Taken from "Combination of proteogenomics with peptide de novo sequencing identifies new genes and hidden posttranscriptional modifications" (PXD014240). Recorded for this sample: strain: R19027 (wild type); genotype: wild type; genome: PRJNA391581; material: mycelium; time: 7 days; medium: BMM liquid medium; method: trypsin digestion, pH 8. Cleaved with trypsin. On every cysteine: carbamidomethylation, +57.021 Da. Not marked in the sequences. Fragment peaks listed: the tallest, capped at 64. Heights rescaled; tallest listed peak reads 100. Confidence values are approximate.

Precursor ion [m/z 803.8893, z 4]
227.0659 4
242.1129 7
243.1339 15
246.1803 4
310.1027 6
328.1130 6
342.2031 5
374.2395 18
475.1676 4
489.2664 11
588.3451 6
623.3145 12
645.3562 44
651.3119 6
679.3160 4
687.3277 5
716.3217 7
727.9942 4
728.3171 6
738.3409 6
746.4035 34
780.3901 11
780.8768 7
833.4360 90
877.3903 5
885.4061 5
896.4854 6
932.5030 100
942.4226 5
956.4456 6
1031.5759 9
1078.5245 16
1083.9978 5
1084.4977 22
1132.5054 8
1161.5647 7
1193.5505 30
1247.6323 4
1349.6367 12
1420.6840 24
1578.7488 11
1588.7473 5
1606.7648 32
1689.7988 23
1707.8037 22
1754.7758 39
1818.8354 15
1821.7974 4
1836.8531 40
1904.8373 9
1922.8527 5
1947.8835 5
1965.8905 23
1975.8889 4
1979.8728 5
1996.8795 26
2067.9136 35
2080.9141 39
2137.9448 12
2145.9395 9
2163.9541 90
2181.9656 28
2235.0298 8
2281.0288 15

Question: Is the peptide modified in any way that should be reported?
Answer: The answer is yes: deamidation on N12.

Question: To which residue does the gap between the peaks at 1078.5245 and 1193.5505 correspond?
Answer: The spacing of 115.0260 matches asparagine (N) with deamidation, whose residue mass is 115.0269.

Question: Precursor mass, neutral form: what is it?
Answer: 3211.528 Da. Working: subtract the proton mass 1.00728 from the m/z, then multiply by 4.

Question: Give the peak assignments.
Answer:
246.1803  y2 +VK
374.2395  y4 +GA
489.2664  y5 +D
645.3562  y7 +GV
746.4035  y8 +T
833.4360  y9 +S
932.5030  y10 +V
1031.5759  y11 +V
1247.6323  y13 +DT
679.3160  b7
1078.5245  b11
1193.5505  b12 +N[Deamidated]
1349.6367  b14 +GV
1420.6840  b15 +A
1606.7648  b16 +W
1707.8037  b17 +T
1836.8531  b18 +E
1965.8905  b19 +E
2080.9141  b20 +D
2181.9656  b21 +T
727.9942  b21+++
2281.0288  b22 +V
242.1129  b3-H2O
1588.7473  b16-H2O
1689.7988  b17-H2O
1818.8354  b18-H2O
1947.8835  b19-H2O
2163.9541  b21-H2O
1132.5054  b22-NH3++
475.1676  internal TEED

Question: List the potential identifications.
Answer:
#1 TSAPNAHKDGVN[Deamidated]GVAWTEEDTVVSTGVDGAVK (almost certain, 98%)